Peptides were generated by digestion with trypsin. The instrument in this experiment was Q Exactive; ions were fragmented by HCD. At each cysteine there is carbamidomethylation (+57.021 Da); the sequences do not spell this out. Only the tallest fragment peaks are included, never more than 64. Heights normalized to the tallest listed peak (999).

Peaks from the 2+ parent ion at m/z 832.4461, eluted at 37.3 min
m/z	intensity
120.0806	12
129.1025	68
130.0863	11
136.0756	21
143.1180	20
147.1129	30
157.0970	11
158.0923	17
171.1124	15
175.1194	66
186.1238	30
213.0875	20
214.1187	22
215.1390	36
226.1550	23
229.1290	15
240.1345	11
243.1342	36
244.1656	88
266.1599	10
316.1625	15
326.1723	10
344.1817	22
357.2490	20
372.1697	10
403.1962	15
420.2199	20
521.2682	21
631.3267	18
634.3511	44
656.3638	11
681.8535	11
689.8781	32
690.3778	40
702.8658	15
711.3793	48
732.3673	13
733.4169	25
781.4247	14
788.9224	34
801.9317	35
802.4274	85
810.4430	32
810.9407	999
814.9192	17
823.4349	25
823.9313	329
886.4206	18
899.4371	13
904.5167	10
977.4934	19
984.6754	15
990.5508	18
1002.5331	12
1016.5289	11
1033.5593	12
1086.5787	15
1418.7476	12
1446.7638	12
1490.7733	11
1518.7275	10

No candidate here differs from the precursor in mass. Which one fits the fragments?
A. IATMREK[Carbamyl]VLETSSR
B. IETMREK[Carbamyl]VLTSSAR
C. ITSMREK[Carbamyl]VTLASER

The answer is B. The number of matched b and y ions is 1 for A, 12 for B and 3 for C.

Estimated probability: 0.90
Interpreted peaks: y1-NH3 (158.0923); y1 (175.1194); a2 (215.1390); y2-NH3 (229.1290); b2 (243.1342); y3-NH3 (316.1625); b3-H2O (326.1723); b3 (344.1817); y4-NH3 (403.1962); y4 (420.2199); y5 (521.2682); b5 (631.3267); y6 (634.3511); y12-NH3++ (702.8658); y12++ (711.3793); y7 (733.4169); prec-H2O++ (823.4349); prec-NH3++ (823.9313); y8 (904.5167); y9-NH3 (1016.5289); y9 (1033.5593); b12 (1418.7476)